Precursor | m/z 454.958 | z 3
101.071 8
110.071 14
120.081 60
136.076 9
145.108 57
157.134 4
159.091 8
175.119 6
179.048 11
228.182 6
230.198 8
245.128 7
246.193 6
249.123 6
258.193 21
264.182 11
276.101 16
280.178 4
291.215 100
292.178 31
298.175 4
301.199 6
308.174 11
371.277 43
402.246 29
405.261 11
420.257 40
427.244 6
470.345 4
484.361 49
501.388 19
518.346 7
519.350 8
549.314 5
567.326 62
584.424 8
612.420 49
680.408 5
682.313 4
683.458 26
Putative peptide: [iTRAQ4plex]-ILLQAIFEK[iTRAQ4plex]
Estimated confidence: very high
Other contenders: none in contention
Mods: an iTRAQ 4-plex tag on the N-terminus and an iTRAQ 4-plex tag on K9; Formula: C60[13C]6H111N13[15N]2O15; Calculated monoisotopic mass: 1361.8526 Da; Share of listed intensity explained: 72%; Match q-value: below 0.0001; Taxon: Mus musculus; Measured neutral mass: 1361.852 Da; Order taken from the database: none
Fragment annotation: {"imm(Q)": 101.071, "imm(F)": 120.081, "intact tag": 145.108, "a1": 230.198, "b1": 258.193, "y1": 291.215, "b2": 371.277, "y2-H2O": 402.246, "y2": 420.257, "b3": 484.361, "y3-H2O": 549.314, "y3": 567.326, "a4": 584.424, "b4": 612.420, "y4": 680.408, "b5": 683.458}

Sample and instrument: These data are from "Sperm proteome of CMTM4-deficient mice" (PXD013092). The sample material stems from Mus musculus. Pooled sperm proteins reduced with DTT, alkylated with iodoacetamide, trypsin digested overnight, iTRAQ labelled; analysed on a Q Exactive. Conditions of this sample: material: sperm; itraq mix: Cmtm4 knockout and wild type. Enzyme: trypsin. Which instrument? Q Exactive.